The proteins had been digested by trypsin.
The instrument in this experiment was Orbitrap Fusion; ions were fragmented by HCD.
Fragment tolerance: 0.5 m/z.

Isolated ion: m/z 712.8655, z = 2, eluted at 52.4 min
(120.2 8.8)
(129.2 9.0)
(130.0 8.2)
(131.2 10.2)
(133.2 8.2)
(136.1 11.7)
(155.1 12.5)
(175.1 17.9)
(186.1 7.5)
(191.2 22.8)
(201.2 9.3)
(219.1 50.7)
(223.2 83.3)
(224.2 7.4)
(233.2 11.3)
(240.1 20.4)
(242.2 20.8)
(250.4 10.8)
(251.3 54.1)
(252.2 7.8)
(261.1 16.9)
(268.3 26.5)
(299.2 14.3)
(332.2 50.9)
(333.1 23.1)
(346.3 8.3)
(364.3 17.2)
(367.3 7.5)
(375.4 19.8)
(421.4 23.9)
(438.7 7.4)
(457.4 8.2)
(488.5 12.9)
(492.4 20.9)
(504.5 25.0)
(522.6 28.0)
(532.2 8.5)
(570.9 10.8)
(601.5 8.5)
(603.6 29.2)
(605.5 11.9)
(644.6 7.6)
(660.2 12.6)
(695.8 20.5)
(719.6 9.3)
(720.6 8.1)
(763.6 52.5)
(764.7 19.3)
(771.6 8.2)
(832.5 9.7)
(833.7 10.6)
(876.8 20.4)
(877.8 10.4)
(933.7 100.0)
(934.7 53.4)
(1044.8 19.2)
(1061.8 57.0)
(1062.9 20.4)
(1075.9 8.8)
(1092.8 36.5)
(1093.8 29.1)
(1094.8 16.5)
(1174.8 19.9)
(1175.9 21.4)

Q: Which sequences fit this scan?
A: SYLQGLC[Carbamidomethyl]VESLR (99%)

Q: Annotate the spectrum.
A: 375.4 (y3), 504.5 (y4), 603.6 (y5), 763.6 (y6), 876.8 (y7), 933.7 (y8), 1061.8 (y9), 1174.8 (y10), 251.3 (b2), 364.3 (b3), 492.4 (b4), 233.2 (b2-H2O), 644.6 (b6-H2O), 223.2 (a2), 136.1 (immonium Y), 764.7 (y6 isotope), 877.8 (y7 isotope), 934.7 (y8 isotope), 1062.9 (y9 isotope)

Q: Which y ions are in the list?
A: y3, y4, y5, y6, y7, y8, y9 and y10.

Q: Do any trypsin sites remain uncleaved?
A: There are none.